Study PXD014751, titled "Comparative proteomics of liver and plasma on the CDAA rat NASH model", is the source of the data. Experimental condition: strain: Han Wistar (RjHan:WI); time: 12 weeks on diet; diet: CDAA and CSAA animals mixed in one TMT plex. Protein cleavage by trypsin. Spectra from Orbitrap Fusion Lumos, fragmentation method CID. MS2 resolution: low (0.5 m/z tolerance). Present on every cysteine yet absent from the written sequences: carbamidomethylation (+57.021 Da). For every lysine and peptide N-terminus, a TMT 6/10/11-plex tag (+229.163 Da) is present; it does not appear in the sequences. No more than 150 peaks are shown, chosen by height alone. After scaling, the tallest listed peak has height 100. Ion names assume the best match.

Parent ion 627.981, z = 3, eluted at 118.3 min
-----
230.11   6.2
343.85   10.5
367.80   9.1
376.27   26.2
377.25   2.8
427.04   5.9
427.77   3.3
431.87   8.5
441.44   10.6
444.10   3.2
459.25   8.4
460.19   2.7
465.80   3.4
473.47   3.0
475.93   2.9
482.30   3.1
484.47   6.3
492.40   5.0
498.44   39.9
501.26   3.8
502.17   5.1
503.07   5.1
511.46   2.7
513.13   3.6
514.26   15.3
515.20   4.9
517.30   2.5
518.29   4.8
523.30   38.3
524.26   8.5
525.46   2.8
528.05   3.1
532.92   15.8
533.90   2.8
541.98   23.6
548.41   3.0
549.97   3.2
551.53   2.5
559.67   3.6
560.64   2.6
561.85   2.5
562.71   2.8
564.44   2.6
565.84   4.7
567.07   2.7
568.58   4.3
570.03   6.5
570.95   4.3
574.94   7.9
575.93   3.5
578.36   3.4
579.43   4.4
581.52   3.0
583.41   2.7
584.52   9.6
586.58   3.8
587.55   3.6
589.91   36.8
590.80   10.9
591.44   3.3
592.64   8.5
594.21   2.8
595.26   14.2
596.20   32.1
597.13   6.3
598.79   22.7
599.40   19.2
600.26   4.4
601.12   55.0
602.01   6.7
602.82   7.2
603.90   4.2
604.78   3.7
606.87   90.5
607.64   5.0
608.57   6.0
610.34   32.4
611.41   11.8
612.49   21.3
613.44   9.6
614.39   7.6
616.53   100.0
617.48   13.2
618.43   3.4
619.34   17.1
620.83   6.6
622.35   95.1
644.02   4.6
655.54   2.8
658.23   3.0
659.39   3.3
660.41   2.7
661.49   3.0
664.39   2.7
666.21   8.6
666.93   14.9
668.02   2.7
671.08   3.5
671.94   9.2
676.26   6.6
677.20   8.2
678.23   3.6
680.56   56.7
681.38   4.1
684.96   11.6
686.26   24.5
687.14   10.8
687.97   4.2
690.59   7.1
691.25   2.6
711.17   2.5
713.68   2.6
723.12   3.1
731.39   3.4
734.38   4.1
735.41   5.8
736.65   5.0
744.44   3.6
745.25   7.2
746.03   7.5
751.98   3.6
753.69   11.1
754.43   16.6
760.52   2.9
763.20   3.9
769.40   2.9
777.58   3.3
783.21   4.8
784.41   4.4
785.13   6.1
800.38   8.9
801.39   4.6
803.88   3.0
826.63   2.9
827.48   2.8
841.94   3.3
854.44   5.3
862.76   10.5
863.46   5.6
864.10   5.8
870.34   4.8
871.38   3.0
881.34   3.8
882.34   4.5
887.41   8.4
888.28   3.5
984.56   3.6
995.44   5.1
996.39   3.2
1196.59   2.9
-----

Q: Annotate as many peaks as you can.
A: 376.27 (y1), 523.30 (y2), 686.26 (y3), 343.85 (y3²⁺), 800.38 (y4), 887.41 (y5), 684.96 (y9²⁺), 514.26 (b2), 677.20 (b3), 734.38 (b4), 367.80 (b4²⁺), 881.34 (b5), 441.44 (b5²⁺), 995.44 (b6), 498.44 (b6²⁺), 541.98 (b7²⁺), 1196.59 (b8), 598.79 (b8²⁺), 680.56 (b9²⁺), 532.92 (b7-H2O²⁺), 589.91 (b8-H2O²⁺), 753.69 (y10²⁺ or b10²⁺), 622.35 (p-H2O³⁺), 515.20 (b2 M+1), 524.26 (y2 M+1), 678.23 (b3 M+1), 687.14 (y3 M+1), 801.39 (y4 M+1), 888.28 (y5 M+1), 996.39 (b6 M+1)

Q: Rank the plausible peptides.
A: FHYGFNSNYM(ox)K
P(correct): 0.99
Not ruled out: none found